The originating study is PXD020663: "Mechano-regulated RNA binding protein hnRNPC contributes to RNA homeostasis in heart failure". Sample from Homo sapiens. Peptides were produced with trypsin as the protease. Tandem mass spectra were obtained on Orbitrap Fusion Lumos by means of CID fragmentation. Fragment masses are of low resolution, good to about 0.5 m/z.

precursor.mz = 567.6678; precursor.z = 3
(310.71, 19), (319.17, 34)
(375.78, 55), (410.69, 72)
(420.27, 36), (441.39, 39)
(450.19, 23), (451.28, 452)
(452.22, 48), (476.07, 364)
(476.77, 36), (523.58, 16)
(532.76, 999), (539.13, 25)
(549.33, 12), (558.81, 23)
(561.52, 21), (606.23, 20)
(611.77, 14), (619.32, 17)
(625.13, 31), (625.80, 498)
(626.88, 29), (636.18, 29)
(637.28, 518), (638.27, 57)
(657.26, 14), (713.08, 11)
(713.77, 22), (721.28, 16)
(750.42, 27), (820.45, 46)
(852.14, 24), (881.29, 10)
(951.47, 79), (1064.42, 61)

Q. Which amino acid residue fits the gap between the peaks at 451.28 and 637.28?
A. It works out to 186.00, which fits tryptophan (W) (residue mass 186.08).

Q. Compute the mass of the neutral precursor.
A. That works out to 1699.982 Da: (m/z − 1.00728) × 3.

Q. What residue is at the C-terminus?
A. It is lysine (K).

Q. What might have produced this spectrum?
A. [TMTpro]-DTSLVMLWK[TMTpro]
P(correct): 0.99

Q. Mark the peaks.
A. 319.17 [y2++] | 375.78 [y3++] | 410.69 [b5++] | 420.27 [b1] | 441.39 [y4++] | 451.28 [y1] | 452.22 [y1 isotope] | 476.07 [b6++] | 532.76 [b7++] | 625.80 [b8++] | 637.28 [y2] | 638.27 [y2 isotope] | 721.28 [b4] | 750.42 [y3] | 820.45 [b5] | 951.47 [b6] | 1064.42 [b7]

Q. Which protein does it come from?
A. Myomesin-2 (MYOM2, P54296), residues 826 to 834.

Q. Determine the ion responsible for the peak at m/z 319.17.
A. m/z 319.17 is assigned as y2++, that is, the last 2 residues (WK), charge 2+.